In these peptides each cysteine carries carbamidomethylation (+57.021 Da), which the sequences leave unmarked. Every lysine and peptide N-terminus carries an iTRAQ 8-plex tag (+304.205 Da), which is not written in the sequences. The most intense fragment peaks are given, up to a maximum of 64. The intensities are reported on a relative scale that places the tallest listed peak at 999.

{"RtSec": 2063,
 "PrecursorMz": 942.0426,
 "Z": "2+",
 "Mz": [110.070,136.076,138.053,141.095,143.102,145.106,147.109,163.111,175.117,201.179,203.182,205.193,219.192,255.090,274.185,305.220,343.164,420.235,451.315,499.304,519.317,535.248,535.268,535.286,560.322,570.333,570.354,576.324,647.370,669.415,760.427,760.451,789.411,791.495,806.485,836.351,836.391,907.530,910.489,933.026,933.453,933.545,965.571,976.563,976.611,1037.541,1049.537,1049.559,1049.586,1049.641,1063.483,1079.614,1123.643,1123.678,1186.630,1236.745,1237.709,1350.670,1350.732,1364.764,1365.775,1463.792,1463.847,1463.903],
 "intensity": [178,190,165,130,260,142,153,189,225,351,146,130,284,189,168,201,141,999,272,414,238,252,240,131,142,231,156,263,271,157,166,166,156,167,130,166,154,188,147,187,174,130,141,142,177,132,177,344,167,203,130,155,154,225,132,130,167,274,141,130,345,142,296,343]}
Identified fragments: 110.070 -> immonium H | 175.117 -> y1 | 420.235 -> b1 | 499.304 -> y4 | 519.317 -> b2 | 570.333 -> y5 | 576.324 -> b3 | 647.370 -> b4 | 669.415 -> y6 | 760.451 -> b5 | 907.530 -> b6 | 933.026 -> precursor-18^2 | 933.545 -> precursor-17^2 | 976.563 -> y9 | 1123.643 -> y10 | 1236.745 -> y11 | 1364.764 -> y13 | 1463.847 -> y14
Peptide matches:
- DVGAIFGLHVAPNIR	0.99
PTMs: only the fixed ones; Elemental formula: C79[13C]7H139N24[15N]O22; Monoisotopic mass: 1882.0732 Da; Measured neutral mass: 1882.071 Da

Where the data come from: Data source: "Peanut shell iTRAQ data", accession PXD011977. The sample originates from Arachis hypogaea. Conditions of this sample: run type: fraction series; material: shell; extract: high-pH reversed-phase peptide fraction; itraq channels: mixed treatment conditions. The peptides result from digestion with trypsin. The mass spectrometer used for acquisition was TripleTOF 5600.